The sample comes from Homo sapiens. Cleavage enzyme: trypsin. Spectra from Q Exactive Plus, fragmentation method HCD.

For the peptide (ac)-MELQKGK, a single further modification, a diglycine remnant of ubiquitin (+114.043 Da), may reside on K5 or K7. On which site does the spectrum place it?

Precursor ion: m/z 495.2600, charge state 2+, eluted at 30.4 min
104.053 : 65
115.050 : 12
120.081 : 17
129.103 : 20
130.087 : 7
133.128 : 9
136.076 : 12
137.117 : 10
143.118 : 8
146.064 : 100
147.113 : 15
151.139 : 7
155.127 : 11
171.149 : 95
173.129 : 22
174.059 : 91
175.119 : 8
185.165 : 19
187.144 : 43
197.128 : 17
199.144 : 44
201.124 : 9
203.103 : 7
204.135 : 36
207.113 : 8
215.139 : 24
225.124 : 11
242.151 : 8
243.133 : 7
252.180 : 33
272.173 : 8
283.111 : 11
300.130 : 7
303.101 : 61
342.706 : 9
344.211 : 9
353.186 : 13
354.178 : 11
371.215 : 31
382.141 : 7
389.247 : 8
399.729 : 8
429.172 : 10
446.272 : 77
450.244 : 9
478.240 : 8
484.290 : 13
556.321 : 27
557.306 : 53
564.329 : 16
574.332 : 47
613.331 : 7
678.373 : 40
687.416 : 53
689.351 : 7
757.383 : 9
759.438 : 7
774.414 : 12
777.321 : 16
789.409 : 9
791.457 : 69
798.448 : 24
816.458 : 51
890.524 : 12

The ions y1 at 147.113 and y2 at 204.135 fit K5 and not K7. The peptide is (ac)-MELQK(gg)GK; the site is K5.

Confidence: 99%
Ion assignments: imm(M) 104.053, y1-H2O 129.103, y1-NH3 130.087, a1 146.064, y1 147.113, b1 174.059, y2 204.135, internal EL-CO 215.139, internal EL-H2O 225.124, internal LQ 242.151, internal EL 243.133, b2 303.101, y5++ 344.211, y6-H2O++ 399.729, y3 446.272, internal LQK(gg) 484.290, y4-H2O 556.321, y4-NH3 557.306, y4 574.332, internal ELQK(gg) 613.331, y5 687.416, y6-H2O 798.448, y6 816.458